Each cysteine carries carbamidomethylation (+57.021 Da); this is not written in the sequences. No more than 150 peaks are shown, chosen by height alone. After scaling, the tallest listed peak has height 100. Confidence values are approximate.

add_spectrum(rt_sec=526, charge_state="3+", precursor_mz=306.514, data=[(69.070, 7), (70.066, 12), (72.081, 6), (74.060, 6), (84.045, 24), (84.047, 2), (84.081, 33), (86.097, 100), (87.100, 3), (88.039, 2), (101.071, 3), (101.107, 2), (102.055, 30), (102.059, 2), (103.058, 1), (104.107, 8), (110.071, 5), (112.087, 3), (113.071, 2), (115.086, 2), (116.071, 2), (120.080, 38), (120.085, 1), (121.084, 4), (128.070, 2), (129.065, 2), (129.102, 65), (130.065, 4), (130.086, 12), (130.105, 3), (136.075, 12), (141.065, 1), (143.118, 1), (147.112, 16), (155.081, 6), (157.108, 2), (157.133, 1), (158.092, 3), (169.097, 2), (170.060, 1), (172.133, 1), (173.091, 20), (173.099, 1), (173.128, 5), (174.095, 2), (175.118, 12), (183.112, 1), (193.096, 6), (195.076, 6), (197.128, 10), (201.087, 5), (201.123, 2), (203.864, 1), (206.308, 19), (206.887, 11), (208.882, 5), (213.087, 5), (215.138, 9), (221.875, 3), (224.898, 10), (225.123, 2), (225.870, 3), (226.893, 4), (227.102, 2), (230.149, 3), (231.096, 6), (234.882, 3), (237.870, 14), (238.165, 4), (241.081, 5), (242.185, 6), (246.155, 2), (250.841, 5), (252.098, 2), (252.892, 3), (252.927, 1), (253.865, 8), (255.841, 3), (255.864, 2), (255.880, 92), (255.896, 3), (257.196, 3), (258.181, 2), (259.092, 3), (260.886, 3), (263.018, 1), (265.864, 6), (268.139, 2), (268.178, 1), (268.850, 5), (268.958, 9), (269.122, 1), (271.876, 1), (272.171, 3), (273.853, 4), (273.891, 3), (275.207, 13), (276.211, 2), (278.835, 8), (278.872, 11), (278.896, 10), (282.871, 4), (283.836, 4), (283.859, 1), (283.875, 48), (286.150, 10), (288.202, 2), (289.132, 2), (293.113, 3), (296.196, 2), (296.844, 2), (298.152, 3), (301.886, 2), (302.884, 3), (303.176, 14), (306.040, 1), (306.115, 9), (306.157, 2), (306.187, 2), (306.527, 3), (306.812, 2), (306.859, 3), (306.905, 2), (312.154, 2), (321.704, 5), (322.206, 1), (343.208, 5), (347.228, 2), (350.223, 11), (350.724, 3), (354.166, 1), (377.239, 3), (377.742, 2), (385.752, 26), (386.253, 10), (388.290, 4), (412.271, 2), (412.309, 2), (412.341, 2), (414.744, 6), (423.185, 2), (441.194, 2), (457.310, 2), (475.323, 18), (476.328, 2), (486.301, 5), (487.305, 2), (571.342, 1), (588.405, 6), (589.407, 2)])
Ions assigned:
74.060 y1++
84.045 immonium E-H2O
84.081 immonium K-NH3
86.097 immonium L/I
87.100 immonium L/I isotope
101.107 immonium K
102.055 immonium E
103.058 immonium E isotope
129.102 y1-H2O
130.086 y1-NH3
130.105 y1-H2O isotope
147.112 y1
173.091 a2
174.095 a2 isotope
201.087 b2
238.165 y4++
257.196 y2-H2O
258.181 y2-NH3
275.207 y2
276.211 y2 isotope
350.223 y6-H2O++
350.724 y6-H2O++ isotope
388.290 y3
414.744 y7-H2O++
457.310 y4-H2O
475.323 y4
476.328 y4 isotope
588.405 y5
589.407 y5 isotope
Rank 1: AEELSLKK
Confidence: secure, 99%
Formula: C40H72N10O14 | Calculated monoisotopic mass: 916.5229 Da | Explained intensity: 37% | Bond coverage: 6 of 7 | Species: Mus musculus

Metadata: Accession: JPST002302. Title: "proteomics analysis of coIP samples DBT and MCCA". Source species: Mus musculus. The proteins underwent trypsin digestion. Precursors were fragmented using HCD; instrument: Q Exactive.